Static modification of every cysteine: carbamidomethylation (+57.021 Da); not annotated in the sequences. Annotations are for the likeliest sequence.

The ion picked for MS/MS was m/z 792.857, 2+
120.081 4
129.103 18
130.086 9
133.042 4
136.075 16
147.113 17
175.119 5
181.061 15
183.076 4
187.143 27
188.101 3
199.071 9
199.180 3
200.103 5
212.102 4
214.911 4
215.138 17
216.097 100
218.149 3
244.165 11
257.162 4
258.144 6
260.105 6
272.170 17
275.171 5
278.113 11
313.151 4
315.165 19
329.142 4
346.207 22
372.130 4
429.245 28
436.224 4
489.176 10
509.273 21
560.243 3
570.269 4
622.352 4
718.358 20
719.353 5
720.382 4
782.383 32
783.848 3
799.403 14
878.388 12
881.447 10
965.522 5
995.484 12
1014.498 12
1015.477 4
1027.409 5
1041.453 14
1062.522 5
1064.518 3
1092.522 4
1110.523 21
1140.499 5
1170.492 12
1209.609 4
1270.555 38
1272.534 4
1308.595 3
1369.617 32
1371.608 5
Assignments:
ion	m/z
y1 +K	147.113
y2 +Q	275.171
y3 +A	346.207
y4 +Y	509.273
y5 +L	622.352
y6 +C	782.383
y7 +V	881.447
y8 +N	995.484
y9 +D	1110.523
y10 +C	1270.555
y11 +V	1369.617
b2 +SQ	216.097
b3 +V	315.165
y1-H2O	129.103
y1-NH3	130.086
y2-H2O	257.162
y2-NH3	258.144
y9-H2O	1092.522
b2-NH3	199.071
a2	188.101
p-H2O²⁺	783.848
internal-AQ	200.103
internal-VC	260.105
internal-DNV	329.142
internal-VCDN	489.176
imm(C(cam))	133.042
imm(Y)	136.075
Possible sequences:
1) SQVCDNVCLYAQK, 0.99
Modifications: only the fixed ones
Calculated monoisotopic mass: 1583.7072 Da
Share of listed intensity explained: 58%
Backbone bonds with an ion: 11 of 12
Protein match: Exportin-2 (100123062, A0A7M7G7W3)
Residues: 270-282
Probably co-isolated: NPCVVSQPCIPNAK (2+, m/z 792.38): b2 212.102, y2 218.149, b3 372.130, y4 429.245, b5 570.269, y9 1014.498

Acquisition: The biological source of the sample is Nasonia vitripennis. The protein sample was treated with trypsin for digestion. The spectra were recorded on Q Exactive HF.